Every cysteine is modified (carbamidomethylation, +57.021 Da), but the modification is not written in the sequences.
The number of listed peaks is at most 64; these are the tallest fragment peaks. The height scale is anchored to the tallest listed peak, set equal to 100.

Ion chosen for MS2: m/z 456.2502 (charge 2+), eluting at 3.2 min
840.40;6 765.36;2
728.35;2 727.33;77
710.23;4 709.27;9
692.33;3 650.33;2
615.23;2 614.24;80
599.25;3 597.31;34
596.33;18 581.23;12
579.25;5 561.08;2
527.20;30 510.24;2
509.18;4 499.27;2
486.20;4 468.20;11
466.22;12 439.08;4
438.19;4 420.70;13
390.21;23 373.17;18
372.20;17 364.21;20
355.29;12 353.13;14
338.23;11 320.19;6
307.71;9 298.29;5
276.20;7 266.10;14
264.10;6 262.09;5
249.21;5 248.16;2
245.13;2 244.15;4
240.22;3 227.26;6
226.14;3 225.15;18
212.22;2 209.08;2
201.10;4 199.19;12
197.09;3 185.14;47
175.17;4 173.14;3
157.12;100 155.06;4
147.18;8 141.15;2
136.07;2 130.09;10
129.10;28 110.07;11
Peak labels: 147.18 [y1 +K]; 262.09 [y2 +D]; 390.21 [y3 +Q]; 527.20 [y4 +H]; 264.10 [y4^2]; 614.24 [y5 +S]; 307.71 [y5^2]; 727.33 [y6 +L]; 364.21 [y6^2]; 840.40 [y7 +L]; 420.70 [y7^2]; 185.14 [b2 +AL]; 298.29 [b3 +L]; 650.33 [b6 +SHQ]; 765.36 [b7 +D]; 129.10 [y1-18]; 244.15 [y2-18]; 372.20 [y3-18]; 373.17 [y3-17]; 509.18 [y4-18]; 596.33 [y5-18]; 709.27 [y6-18]; 355.29 [y6-18^2]; 157.12 [a2]; 110.07 [imm. H]; 615.23 [y5 iso1]; 728.35 [y6 iso1]
Shortlist:
1. ALLSHQDK (confidence 99%)
PTMs: none
Precursor error: -1.5 ppm
Bonds covered: 7 of 7
Order not shown by the fragments: none

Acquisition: The protease here was trypsin. Instrument = Orbitrap Fusion Lumos. Low-resolution MS/MS; allow 0.5 m/z on fragment masses.